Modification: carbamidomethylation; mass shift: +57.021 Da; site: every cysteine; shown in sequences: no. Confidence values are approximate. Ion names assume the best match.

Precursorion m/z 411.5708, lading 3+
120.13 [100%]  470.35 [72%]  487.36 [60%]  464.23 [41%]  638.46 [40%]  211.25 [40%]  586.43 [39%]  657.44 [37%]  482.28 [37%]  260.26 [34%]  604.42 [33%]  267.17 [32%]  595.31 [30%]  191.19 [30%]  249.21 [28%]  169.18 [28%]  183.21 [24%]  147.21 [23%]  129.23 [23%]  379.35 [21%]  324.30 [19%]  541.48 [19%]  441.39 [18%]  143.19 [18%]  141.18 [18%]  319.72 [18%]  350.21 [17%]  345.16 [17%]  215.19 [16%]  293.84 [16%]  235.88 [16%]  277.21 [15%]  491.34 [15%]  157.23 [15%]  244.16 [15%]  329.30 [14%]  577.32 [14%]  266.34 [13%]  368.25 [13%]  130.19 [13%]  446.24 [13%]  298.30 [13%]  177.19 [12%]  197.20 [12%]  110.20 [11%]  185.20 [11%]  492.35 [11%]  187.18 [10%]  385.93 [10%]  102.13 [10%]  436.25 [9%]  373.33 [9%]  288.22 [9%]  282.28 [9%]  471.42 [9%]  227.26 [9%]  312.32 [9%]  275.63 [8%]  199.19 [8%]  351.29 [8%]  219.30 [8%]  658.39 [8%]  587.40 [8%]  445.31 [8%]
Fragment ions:
147.21 y1
260.26 y2
373.33 y3
470.35 y4
541.48 y5
638.46 y6
319.72 y6 2+
267.17 b2
368.25 b3
482.28 b4
595.31 b5
298.30 b5 2+
487.36 b9 2+
350.21 b3-H2O
464.23 b4-H2O
102.13 a1
110.20 imm(H)
471.42 y4 isotope
Likeliest peptide: EHTNLPAPLLK
Conf.: high, 99%
Theoretical neutral mass: 1231.6925 Da
Precursor mass error: -1.5 ppm
Intensity explained: 37%
Bonds covered: 9 of 10
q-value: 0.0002

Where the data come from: Sample details: organism: Salmonella enterica serovar Typhimurium; material: cells; medium: M9CA medium with glucose. enzyme=trypsin. Which instrument? Orbitrap Fusion Lumos. Fragment m/z values are accurate only to about 0.5.